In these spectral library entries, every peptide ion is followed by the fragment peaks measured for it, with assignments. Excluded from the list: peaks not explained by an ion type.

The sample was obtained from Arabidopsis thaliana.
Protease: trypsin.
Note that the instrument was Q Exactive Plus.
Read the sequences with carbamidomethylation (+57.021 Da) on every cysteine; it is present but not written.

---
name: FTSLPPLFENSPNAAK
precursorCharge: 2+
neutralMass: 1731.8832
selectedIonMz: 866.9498
mz: [120.080, 129.102, 130.086, 147.111, 183.149, 201.121, 211.143, 218.149, 221.128, 231.111, 249.123, 289.187, 308.194, 318.143, 336.152, 399.222, 403.231, 431.222, 455.265, 500.282, 528.286, 584.304, 587.308, 594.297, 642.829, 698.348, 701.350, 830.392, 977.467, 1090.545, 1187.584, 1266.636, 1267.621, 1284.658]
intensity: [39, 17, 6, 13, 7, 5, 6, 6, 13, 15, 18, 3, 4, 77, 16, 4, 14, 12, 3, 12, 3, 3, 5, 9, 100, 3, 7, 7, 12, 4, 26, 3, 6, 81]
label: ["imm. F", "y1-H2O+", "y1-NH3+", "y1+", "int. LP-CO", "y2-NH3+", "int. LP", "y2+", "a2+", "b2-H2O+", "b2+", "y3+", "int. LPP", "b3-H2O+", "b3+", "int. TSLP", "y4+", "b4-H2O+", "int. PPLF", "y5+", "b5-H2O+", "int. PPLFE", "y6+", "y11++", "y12++", "int. PPLFEN", "y7+", "y8+", "y9+", "y10+", "y11+", "y12-H2O+", "y12-NH3+", "y12+"]
Match confidence: 99%

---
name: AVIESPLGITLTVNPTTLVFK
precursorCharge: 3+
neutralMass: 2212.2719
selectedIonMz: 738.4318
mz: [120.080, 129.102, 130.086, 143.117, 147.112, 171.111, 173.127, 183.149, 185.163, 187.143, 201.121, 211.143, 213.159, 215.139, 243.132, 268.165, 284.195, 294.181, 298.175, 300.153, 315.166, 330.164, 355.194, 381.248, 385.246, 393.249, 403.239, 413.238, 482.292, 500.269, 506.331, 512.302, 551.317, 579.305, 597.317, 607.372, 710.409, 767.420, 805.478, 880.520, 919.511, 963.535, 1018.589, 1119.649, 1232.721, 1333.779]
intensity: [26, 24, 11, 100, 21, 78, 18, 15, 10, 16, 18, 9, 8, 26, 34, 17, 28, 25, 28, 7, 9, 14, 9, 16, 8, 14, 7, 25, 8, 12, 9, 13, 7, 7, 13, 9, 15, 13, 83, 12, 64, 11, 22, 34, 10, 16]
label: ["imm. F", "y1-H2O+", "y1-NH3+", "a2+", "y1+", "b2+", "int. TV-CO", "int. PL-CO", "int. VI-CO", "int. IT-CO", "int. TV", "int. PL", "int. VI", "int. IT", "int. IE", "int. PLG", "b3+", "y2+", "int. SPL", "int. PTT", "int. TVN", "int. IES", "int. SPLG", "int. PLGI", "a4+", "y3+", "y7++", "b4+", "int. PLGIT", "b5+", "y4+", "int. PTTLV", "y10-H2O++", "b6-H2O+", "b6+", "y5+", "b7+", "b8+", "y7+", "b9+", "y8+", "b10-H2O+", "y9+", "y10+", "y11+", "y12+"]
Match confidence: 99%